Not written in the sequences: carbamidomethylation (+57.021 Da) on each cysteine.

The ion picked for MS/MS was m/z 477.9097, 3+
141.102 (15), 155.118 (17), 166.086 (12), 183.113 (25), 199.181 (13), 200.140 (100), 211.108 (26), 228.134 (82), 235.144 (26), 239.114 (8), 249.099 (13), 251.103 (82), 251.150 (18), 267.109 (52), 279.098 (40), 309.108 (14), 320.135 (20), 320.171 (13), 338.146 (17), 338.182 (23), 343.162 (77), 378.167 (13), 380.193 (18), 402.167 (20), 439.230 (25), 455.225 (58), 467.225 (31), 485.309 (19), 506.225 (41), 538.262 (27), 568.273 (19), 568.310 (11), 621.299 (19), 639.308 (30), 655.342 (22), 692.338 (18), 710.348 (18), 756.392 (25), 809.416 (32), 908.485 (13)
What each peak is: 200.140 a(2), 211.108 b(2)-NH3, 228.134 b(2), 239.114 internal HE-CO, 249.099 internal HE-H2O, 251.103 internal DY-CO, 251.150 internal IH, 267.109 internal HE, 279.098 internal DY, 320.135 internal HEA-H2O, 320.171 internal SIH-H2O, 338.146 internal HEA, 338.182 internal SIH, 343.162 b(3), 378.167 internal DYV, 380.193 internal IHE, 439.230 internal TSIH, 455.225 y(4), 467.225 internal SIHE, 506.225 b(4), 568.310 y(5), 655.342 y(6), 756.392 y(7), 809.416 y(8)-H2O, 908.485 y(9)-H2O
Peptide matches: {"NLDYVATSIHEAV": "99%"}
Modifications: none | Molecular formula: C63H98N16O22 | Intensity explained: 75% | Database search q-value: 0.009 | Protein: Aspartate aminotransferase, cytoplasmic (Got1, P05201)

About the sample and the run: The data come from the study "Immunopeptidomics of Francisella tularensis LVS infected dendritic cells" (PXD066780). Enzyme: none (no digestion step). Acquired on Q Exactive.